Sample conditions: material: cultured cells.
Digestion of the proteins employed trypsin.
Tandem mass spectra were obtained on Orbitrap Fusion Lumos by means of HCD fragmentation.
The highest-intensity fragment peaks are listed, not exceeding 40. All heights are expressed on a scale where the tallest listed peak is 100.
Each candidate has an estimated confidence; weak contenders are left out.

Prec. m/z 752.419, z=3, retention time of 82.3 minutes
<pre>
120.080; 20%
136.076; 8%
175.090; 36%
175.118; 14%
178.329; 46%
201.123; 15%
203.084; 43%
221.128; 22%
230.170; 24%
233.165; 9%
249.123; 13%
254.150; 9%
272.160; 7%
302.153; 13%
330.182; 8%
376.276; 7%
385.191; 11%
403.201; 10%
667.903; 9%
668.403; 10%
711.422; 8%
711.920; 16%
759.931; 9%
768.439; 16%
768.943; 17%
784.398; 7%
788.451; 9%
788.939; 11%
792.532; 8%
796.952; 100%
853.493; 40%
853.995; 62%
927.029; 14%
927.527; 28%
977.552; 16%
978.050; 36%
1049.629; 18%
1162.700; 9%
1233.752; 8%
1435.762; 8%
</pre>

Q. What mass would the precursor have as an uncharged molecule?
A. 2254.235 Da [(m/z − 1.00728) × 3].

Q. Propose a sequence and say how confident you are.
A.
1. MAVTFIGNSTAIQELFK[TMT6plex]R - high

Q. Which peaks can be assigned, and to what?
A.
mz,ion
120.08,immonium F
175.09,a2
175.12,y1
201.12,int VT
203.08,b2
221.13,int TF-CO
230.17,intact tag
249.12,int TF
254.15,int AVT-H2O
272.16,int AVT
302.15,b3
385.19,b4-H2O
403.20,b4
667.90,y9^2+
668.40,y9^2+ isotope
711.42,y10^2+
759.93,y11-NH3^2+
768.44,y11^2+
768.94,y11^2+ isotope
792.53,y4
796.95,y12^2+
853.49,y13^2+
854.00,y13^2+ isotope
927.03,y14^2+
927.53,y14^2+ isotope
977.55,y15^2+
978.05,y15^2+ isotope
1049.63,y6
1233.75,y8

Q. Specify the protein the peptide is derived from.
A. Tubulin beta chain (TUBB, P07437), residues 363 to 380.

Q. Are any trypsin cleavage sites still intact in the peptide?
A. 1 (after K17).

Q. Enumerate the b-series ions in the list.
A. b2, b3 and b4.

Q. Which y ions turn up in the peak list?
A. y1, y4, y6, y8, y9, y10, y11, y12, y13, y14 and y15.